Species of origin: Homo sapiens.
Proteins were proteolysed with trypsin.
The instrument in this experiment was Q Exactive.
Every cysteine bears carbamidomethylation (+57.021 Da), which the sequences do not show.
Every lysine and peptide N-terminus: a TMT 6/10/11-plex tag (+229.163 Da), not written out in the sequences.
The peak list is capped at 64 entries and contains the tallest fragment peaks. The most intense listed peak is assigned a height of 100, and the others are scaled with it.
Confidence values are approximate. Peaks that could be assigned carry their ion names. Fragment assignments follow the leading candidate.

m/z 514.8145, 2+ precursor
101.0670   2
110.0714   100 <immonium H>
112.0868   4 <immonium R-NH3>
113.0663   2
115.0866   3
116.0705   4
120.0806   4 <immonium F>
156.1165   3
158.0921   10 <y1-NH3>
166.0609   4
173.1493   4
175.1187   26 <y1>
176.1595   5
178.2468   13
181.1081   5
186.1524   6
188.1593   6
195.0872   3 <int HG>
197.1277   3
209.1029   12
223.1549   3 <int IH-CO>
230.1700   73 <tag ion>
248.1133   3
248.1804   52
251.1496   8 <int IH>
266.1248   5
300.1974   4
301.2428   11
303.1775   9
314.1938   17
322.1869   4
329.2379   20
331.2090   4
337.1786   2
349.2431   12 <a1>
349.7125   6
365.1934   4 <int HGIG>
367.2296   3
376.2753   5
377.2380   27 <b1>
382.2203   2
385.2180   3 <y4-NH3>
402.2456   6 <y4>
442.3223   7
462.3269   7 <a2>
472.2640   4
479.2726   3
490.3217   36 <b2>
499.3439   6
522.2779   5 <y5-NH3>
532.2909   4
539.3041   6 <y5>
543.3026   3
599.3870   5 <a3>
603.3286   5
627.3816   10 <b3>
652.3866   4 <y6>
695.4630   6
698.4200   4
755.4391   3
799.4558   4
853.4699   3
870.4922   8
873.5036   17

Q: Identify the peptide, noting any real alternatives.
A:
1. FIHGIGR [very likely]

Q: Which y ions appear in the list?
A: y1, y4, y5 and y6.

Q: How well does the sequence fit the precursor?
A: Error in ppm: +1.4 (calculated m/z 514.8138).

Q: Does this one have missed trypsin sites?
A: None.